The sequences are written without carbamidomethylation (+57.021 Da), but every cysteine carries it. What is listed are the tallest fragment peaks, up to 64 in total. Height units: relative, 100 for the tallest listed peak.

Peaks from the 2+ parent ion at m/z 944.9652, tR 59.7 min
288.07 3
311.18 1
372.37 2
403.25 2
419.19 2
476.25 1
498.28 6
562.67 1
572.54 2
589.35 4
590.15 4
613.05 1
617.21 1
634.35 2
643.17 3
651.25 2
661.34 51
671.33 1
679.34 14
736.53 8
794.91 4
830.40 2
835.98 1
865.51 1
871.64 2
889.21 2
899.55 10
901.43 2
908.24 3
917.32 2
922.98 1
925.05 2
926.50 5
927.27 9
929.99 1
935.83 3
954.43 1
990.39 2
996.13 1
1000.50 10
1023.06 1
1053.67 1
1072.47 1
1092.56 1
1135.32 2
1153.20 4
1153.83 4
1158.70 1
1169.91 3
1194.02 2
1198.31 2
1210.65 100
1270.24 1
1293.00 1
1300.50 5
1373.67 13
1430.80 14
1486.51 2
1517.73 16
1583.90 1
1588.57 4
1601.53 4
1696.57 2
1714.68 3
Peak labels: {"288.07": "y_2 +IR", "403.25": "y_3 +D", "589.35": "y_4 +W", "736.53": "y_5 +F", "899.55": "y_6 +Y", "1000.50": "y_7 +T", "1210.65": "y_9 +PI", "1373.67": "y_10 +Y", "1430.80": "y_11 +G", "1517.73": "y_12 +S", "794.91": "y_13(2+) +A", "830.40": "y_14(2+) +A", "679.34": "b_8", "889.21": "b_10 +PI", "990.39": "b_11 +T", "1300.50": "b_13 +YF", "1486.51": "b_14 +W", "1601.53": "b_15 +D", "1714.68": "b_16 +I", "498.28": "b_7-18", "661.34": "b_8-18", "651.25": "a_8", "935.83": "p-18(2+)"}
Match: TGAAASGYPITYFWDIR
Estimated confidence: confident
Alternatives: nothing close
Molecular formula: C89H125N21O25; Calculated mass: 1887.9155 Da; Intensity explained: 76%; Backbone bonds with an ion: 13 of 16; Observed mass: 1887.916 Da; Residues the ladder does not order: T1-A3, P9-I10

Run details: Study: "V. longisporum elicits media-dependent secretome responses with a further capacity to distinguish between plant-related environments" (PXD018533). Sample from Verticillium longisporum. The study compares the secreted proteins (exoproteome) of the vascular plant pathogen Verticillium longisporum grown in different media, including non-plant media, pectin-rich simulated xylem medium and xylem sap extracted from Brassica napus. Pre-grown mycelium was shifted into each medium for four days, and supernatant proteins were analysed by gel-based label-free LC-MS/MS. Proteolysis was carried out with trypsin. Which instrument and fragmentation? LTQ Orbitrap Velos and CID. MS2 resolution: low (0.5 m/z tolerance).